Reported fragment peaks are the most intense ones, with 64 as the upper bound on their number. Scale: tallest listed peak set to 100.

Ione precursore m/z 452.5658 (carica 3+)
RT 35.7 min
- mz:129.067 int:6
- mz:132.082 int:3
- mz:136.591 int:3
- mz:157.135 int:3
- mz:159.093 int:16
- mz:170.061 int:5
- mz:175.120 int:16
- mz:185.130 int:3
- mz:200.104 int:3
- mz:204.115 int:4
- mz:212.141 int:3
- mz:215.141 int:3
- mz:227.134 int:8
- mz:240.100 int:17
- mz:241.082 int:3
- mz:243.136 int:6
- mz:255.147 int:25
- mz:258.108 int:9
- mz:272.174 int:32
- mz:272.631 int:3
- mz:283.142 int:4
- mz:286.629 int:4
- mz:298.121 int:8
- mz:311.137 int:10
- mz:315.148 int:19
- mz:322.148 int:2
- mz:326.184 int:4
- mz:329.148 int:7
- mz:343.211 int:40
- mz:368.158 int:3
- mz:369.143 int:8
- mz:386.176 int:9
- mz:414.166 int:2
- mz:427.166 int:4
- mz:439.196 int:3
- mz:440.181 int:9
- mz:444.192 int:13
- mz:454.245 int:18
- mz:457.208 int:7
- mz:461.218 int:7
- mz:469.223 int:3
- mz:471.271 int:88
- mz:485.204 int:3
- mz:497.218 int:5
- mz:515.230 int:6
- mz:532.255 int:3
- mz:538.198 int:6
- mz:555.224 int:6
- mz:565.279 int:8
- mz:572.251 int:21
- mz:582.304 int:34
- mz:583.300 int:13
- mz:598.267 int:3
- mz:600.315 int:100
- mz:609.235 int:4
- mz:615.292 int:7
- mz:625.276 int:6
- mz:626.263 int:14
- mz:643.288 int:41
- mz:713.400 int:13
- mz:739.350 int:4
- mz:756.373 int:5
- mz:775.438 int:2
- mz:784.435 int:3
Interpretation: WQEQALEQAPR
Est. probability: 99%
Lower-ranked matches: none found
Formula: C59H90N18O19; Cleavages seen: 9 of 10; Protein match: Taperin (TPRN, Q4KMQ1); Residues: 671-681; Taxon: Homo sapiens; Precursor neutral mass: 1354.676 Da; Order not shown by the fragments: W1-Q2
Peaks accounted for: [(136.59, "y2^2"), (157.14, "int AL-CO"), (159.09, "immonium W"), (175.12, "y1"), (185.13, "int AL"), (200.10, "int QA"), (215.14, "int LE-CO"), (243.14, "int LE"), (255.15, "y2-NH3"), (272.17, "y2"), (298.12, "b2-NH3"), (311.14, "int EQA-H2O"), (315.15, "b2"), (326.18, "y3-NH3"), (329.15, "int EQA"), (343.21, "y3"), (427.17, "b3-NH3"), (444.19, "b3"), (454.25, "y4-NH3"), (457.21, "int QEQA"), (471.27, "y4"), (555.22, "b4-NH3"), (572.25, "b4"), (582.30, "y5-H2O"), (600.32, "y5"), (615.29, "a5"), (625.28, "b5-H2O"), (626.26, "b5-NH3"), (643.29, "b5"), (713.40, "y6"), (739.35, "b6-NH3"), (756.37, "b6"), (784.44, "y7")]

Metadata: In terms of species, the sample is from Homo sapiens. For digestion, trypsin was used. MS2 fragmentation method: HCD.